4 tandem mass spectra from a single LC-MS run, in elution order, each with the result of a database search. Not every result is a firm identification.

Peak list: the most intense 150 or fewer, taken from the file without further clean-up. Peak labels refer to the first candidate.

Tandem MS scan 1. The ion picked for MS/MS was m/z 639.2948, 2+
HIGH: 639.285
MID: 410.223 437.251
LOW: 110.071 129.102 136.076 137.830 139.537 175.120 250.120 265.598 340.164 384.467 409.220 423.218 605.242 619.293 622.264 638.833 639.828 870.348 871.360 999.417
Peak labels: none made
Matches: unidentified
Precursor neutral mass: 1276.575 Da

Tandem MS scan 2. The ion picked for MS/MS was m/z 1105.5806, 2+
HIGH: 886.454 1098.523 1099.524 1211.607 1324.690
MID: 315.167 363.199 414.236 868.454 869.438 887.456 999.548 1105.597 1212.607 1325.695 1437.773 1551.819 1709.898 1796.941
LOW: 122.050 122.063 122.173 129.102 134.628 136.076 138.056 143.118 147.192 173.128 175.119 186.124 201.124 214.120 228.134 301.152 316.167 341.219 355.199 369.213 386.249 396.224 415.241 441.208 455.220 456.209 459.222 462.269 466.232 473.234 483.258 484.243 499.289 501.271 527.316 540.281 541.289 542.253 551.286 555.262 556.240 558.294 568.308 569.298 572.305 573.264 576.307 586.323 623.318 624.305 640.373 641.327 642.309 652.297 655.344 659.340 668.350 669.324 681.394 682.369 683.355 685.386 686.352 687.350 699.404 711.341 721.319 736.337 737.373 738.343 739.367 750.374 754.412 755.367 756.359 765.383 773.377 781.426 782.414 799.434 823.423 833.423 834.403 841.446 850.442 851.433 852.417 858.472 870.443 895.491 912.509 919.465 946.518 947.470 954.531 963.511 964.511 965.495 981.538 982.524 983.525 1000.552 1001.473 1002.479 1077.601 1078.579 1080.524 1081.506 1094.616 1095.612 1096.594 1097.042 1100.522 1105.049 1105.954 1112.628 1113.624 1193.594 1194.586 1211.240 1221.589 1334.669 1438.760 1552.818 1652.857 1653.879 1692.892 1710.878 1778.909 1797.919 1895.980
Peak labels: none made
Matches: none found
Precursor neutral mass: 2209.147 Da

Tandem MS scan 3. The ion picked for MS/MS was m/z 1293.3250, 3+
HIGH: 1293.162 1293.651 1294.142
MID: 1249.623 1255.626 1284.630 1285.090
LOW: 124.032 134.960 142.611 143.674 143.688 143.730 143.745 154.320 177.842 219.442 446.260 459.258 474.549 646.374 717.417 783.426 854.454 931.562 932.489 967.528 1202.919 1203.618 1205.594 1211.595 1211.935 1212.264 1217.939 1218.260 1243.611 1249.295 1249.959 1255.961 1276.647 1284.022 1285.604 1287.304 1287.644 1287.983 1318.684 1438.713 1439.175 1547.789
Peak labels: none made
Matches: unidentified
Precursor neutral mass: 3876.953 Da

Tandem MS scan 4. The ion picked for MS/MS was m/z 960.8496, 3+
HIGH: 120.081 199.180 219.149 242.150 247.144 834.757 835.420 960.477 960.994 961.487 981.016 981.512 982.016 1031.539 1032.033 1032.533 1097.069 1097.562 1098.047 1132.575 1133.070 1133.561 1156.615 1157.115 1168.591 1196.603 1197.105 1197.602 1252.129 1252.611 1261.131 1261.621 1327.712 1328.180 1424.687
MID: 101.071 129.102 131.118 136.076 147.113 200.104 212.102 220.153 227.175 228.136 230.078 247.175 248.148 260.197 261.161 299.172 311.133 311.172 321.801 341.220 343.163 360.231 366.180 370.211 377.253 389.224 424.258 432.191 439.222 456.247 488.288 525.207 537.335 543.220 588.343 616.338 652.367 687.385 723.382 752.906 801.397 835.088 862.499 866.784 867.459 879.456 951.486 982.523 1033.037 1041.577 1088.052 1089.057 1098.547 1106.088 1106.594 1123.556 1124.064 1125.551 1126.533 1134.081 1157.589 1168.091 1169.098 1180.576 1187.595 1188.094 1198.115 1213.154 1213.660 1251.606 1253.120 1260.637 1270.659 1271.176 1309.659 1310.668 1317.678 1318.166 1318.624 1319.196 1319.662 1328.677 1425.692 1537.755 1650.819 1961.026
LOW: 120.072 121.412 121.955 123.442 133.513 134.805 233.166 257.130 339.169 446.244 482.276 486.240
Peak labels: none made
Matches: none found
Precursor neutral mass: 2879.527 Da

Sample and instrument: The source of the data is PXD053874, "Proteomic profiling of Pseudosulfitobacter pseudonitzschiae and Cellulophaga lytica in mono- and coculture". Organisms in this study: Cellulophaga lytica and Pseudosulfitobacter pseudonitzschiae. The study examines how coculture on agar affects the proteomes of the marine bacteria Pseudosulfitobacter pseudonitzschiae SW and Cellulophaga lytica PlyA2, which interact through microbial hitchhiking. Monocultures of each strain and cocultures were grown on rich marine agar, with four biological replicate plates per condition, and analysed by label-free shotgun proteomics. Sample conditions: material: cells from agar colonies; medium: RMAR agar (1.2% agar). The sample was digested using trypsin. Which instrument and fragmentation? Orbitrap Exploris 480 and HCD.